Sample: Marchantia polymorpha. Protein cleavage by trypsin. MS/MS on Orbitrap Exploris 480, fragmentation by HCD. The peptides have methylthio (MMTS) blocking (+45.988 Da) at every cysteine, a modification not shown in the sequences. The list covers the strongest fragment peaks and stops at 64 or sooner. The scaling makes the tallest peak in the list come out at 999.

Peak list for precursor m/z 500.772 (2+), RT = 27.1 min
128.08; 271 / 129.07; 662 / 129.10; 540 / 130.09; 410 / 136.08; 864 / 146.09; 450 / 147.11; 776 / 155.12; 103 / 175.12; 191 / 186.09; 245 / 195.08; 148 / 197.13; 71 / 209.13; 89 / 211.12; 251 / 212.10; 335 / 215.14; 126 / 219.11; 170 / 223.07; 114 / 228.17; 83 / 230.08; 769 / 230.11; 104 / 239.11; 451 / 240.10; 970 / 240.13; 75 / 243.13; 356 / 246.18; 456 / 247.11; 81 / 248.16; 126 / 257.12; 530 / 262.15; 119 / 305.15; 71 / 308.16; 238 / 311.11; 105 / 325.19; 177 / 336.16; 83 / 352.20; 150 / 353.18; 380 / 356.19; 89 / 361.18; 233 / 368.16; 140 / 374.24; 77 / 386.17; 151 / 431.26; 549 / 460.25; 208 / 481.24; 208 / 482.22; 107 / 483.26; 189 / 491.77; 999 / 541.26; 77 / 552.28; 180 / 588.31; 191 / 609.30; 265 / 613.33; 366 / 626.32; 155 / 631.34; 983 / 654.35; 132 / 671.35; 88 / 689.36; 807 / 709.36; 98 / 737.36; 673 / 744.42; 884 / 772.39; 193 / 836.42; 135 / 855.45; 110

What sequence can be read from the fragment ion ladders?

Precursor m/z 500.772, charge 2+, neutral mass 999.529 Da.

y series, read from the C-terminus, beginning at water plus a proton (19.018):
y1 147.11: +128.09 = K
y2 246.18: +99.07 = V
y3 374.24: +128.06 = Q
y4 431.26: +57.02 = G
y6 631.34: +200.08 = possibly A + E
y7 744.42: +113.08 = L/I
MH+ minus the last y ion: 256.12 = a gap consistent with Q + Q

That gives <256.12>L<200.08>GQVK; these steps do not settle the rest. Any L could be I.

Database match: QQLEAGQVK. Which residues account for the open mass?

256.12 Da is QQ, whose residues add up to 256.117.
200.08 Da is EA, whose residues add up to 200.080.
Peptide mass: 999.535 Da (calculated).

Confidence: 0.99
What each peak is: 491.77 = precursor-18(2+) | 631.34 = y6 | 240.10 = b2-17 | 744.42 = y7 | 147.11 = y1 | 737.36 = b7-18 | 129.07 = int. AG | 431.26 = y4 | 129.10 = y1-18 | 257.12 = b2 | 246.18 = y2 | 239.11 = b2-18 | 130.09 = y1-17 | 353.18 = b3-17 | 613.33 = y6-18 | 243.13 = int. LE | 609.30 = b6-18 | 186.09 = int. GQ | 481.24 = b4-18 | 552.28 = b5-18 | 386.17 = int. EAGQ | 352.20 = b3-18 | 836.42 = b8-18 | 215.14 = int. LE-28 | 855.45 = y8-17 | 482.22 = b4-17 | 356.19 = int. AGQV | 228.17 = y2-18 | 374.24 = y3
Probably co-isolated: YM[Oxidation]TQVGER/2 at m/z 500.23, with 175.12 = y1 | 311.11 = b2 | 361.18 = y3 | 460.25 = y4 | 588.31 = y5 | 689.36 = y6